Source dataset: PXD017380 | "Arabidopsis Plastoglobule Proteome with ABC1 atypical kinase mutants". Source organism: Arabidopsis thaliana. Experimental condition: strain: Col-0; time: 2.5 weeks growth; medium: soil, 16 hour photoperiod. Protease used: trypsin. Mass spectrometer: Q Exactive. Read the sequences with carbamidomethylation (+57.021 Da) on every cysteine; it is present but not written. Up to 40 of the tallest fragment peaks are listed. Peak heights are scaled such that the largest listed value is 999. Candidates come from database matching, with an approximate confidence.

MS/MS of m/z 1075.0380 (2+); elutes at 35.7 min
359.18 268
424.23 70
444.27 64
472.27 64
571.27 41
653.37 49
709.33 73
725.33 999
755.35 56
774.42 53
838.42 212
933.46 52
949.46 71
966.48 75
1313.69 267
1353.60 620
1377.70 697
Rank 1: LMNIADNPTNVQLP[+15.9949]GMYNK (about even, 55%); LMNIADNPTNVQLPGM[+15.9949]YNK (less likely, 30%)
Too few site-determining ions to place the modification firmly.
What each peak is for the leading candidate: 359.18 = b3, 472.27 = b4, 653.37 = PTNVQL internal, 725.33 = y6, 755.35 = b7-NH3, 838.42 = y7, 949.46 = y8-NH3, 966.48 = y8, 1377.70 = y12